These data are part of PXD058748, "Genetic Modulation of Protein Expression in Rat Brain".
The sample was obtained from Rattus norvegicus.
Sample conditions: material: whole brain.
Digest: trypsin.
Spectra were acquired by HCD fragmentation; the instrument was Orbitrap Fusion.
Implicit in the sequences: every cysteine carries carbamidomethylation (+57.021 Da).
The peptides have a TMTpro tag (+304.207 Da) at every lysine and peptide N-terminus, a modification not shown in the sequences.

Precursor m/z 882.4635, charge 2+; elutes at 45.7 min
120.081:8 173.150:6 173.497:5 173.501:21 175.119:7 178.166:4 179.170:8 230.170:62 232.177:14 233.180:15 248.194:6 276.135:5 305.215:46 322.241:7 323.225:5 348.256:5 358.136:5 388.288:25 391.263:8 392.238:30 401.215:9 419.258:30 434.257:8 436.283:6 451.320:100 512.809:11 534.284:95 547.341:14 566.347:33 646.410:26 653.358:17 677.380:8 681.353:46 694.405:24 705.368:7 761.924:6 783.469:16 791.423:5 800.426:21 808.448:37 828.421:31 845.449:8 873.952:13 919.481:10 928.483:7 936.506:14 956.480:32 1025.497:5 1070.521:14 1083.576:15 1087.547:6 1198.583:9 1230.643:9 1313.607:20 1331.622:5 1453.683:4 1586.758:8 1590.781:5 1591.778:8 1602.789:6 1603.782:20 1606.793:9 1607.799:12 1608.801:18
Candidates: {"NDFFQNQDK": "very strong, 99%"}
Modified residues: only the fixed ones | Formula: C66[13C]14H120N16[15N]4O24 | Theoretical neutral mass: 1762.9135 Da | Share of listed intensity explained: 60% | Protein: Cytosolic endo-beta-N-acetylglucosaminidase (Engase, A6HL61) | Protein positions: 363-371 | Species: Rattus norvegicus
Assignments:
* 120.081 = Imm-F
* 276.135 = int FQ
* 305.215 = intact tag
* 358.136 = int NQD
* 391.263 = a1
* 419.258 = b1
* 451.320 = y1
* 534.284 = b2
* 566.347 = y2
* 653.358 = a3
* 677.380 = y3-NH3
* 681.353 = b3
* 694.405 = y3
* 791.423 = y4-NH3
* 800.426 = a4
* 808.448 = y4
* 828.421 = b4
* 873.952 = p-NH3++
* 919.481 = y5-NH3
* 928.483 = a5
* 936.506 = y5
* 956.480 = b5
* 1070.521 = b6
* 1083.576 = y6
* 1198.583 = b7
* 1230.643 = y7
* 1313.607 = b8